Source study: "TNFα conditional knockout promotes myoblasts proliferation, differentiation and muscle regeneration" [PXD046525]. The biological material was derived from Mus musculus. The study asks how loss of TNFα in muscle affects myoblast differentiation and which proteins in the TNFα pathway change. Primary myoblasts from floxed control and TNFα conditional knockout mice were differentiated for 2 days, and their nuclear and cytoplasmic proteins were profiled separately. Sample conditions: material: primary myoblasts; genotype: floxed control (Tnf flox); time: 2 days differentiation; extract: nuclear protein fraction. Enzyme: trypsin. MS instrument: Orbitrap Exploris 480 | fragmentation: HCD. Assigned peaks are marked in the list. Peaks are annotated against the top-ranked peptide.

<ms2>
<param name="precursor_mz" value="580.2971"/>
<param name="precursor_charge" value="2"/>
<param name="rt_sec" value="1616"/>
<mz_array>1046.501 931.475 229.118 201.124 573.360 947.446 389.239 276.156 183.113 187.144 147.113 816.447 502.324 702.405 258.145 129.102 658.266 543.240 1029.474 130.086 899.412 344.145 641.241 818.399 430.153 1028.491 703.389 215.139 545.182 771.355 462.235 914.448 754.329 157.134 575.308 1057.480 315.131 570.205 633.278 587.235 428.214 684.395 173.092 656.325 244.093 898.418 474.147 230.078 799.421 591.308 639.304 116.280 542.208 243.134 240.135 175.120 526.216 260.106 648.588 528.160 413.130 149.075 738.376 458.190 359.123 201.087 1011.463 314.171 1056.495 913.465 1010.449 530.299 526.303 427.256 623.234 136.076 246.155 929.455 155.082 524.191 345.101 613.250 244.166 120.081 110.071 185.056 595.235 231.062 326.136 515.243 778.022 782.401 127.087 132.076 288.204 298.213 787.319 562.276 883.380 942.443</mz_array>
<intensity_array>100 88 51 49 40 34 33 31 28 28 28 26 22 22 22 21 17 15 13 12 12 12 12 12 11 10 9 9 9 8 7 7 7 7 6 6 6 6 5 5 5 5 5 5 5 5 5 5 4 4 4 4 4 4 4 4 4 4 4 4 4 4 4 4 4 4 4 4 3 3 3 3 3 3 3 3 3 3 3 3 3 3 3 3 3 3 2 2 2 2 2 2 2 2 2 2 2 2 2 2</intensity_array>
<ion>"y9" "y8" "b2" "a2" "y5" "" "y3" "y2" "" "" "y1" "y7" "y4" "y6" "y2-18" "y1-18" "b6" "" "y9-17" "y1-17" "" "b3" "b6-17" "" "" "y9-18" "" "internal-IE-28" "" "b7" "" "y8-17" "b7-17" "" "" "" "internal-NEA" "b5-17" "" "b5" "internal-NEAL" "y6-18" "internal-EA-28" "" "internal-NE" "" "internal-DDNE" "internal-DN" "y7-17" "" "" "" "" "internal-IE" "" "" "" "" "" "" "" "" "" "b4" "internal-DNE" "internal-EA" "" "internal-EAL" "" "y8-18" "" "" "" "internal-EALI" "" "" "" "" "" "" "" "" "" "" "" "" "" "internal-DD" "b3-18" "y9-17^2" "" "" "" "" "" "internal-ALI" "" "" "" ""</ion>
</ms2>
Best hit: LDDNEALIEK
Match confidence: 99%
Chemical formula: C49H82N12O20; Monoisotopic mass: 1158.5768 Da; Mass error: +2.4 ppm; Matched intensity: 69%; Bonds covered: 9 of 9; Protein: Signal recognition particle subunit SRP54 (Srp54, P14576); Location: 312-321; Protein's organism: Mus musculus; Precursor neutral mass: 1158.580 Da